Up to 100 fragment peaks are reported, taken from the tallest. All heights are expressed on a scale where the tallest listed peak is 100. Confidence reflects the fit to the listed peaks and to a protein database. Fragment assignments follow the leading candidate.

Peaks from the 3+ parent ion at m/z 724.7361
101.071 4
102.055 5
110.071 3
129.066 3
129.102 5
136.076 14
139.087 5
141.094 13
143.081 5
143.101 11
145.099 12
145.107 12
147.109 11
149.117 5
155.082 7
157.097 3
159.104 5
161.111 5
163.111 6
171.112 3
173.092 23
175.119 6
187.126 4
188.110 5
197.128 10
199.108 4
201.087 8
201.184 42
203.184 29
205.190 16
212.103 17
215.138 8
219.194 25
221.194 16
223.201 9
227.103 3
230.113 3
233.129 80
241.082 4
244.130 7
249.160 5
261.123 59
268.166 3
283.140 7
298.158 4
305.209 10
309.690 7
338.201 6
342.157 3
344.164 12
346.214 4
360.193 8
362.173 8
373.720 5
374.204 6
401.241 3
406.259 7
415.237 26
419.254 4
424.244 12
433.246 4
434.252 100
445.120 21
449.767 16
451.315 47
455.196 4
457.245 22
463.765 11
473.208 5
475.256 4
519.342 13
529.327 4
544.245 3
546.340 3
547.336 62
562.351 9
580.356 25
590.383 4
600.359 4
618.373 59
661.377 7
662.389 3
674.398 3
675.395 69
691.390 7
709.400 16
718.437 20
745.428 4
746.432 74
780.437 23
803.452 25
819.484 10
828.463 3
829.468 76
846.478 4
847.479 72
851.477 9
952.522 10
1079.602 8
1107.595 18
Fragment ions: {"451.315": "y1 +K(+304.21)", "580.356": "y2 +E", "709.400": "y3 +E", "780.437": "y4 +A", "851.477": "y5 +A", "952.522": "y6 +T", "434.252": "b1 +(+304.21)-E", "547.336": "b2 +I", "618.373": "b3 +A", "675.395": "b4 +G", "746.432": "b5 +A", "847.479": "b6 +T", "1107.595": "b8 +PY", "562.351": "y2-H2O", "691.390": "y3-H2O", "529.327": "b2-H2O", "600.359": "b3-H2O", "829.468": "b6-H2O", "406.259": "a1", "519.342": "a2", "590.383": "a3", "718.437": "a5", "819.484": "a6", "1079.602": "a8", "101.071": "int(AG-CO)", "129.066": "int(AG)", "143.081": "int(AA)", "145.099": "int(AT-CO)", "155.082": "int(AT-H2O)", "171.112": "int(TP-CO)", "173.092": "int(AT)", "197.128": "int(IT-H2O)", "199.108": "int(TP)", "201.087": "int(AE)", "212.103": "int(GAT-H2O)", "215.138": "int(IT)", "230.113": "int(GAT)", "233.129": "int(PY-CO)", "244.130": "int(TAA)", "261.123": "int(PY)", "344.164": "int(TPY-H2O)", "362.173": "int(TPY)", "374.204": "int(PYI)", "475.256": "int(TPYI)", "102.055": "immonium E", "136.076": "immonium Y", "305.209": "tag ion"}
Plausible peptides:
* (+304.21)-EIAGATPYITAAEEK(+304.21) (99%)
Mods: an iTRAQ 8-plex tag on the N-terminus and an iTRAQ 8-plex tag on K15
Calculated monoisotopic mass: 2171.1935 Da
Precursor mass error: -3.2 ppm
Share of listed intensity explained: 69%
Bonds covered: 13 of 14
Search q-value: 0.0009
Protein match: MICOS complex subunit Mic60 (Immt, Q3KR86)
Position in protein: 268-282
Measured neutral mass: 2171.186 Da
Residues whose order the peaks leave open: P7-Y8

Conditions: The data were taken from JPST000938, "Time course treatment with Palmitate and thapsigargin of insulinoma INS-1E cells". Sample origin: Rattus rattus. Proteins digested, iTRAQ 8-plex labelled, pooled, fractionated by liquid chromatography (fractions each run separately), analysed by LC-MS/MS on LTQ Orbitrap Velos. Sample details: material: INS-1E insulinoma cells; strain: INS-1E. enzyme=trypsin. Peptides were fragmented with HCD and the spectra were recorded on LTQ Orbitrap Velos.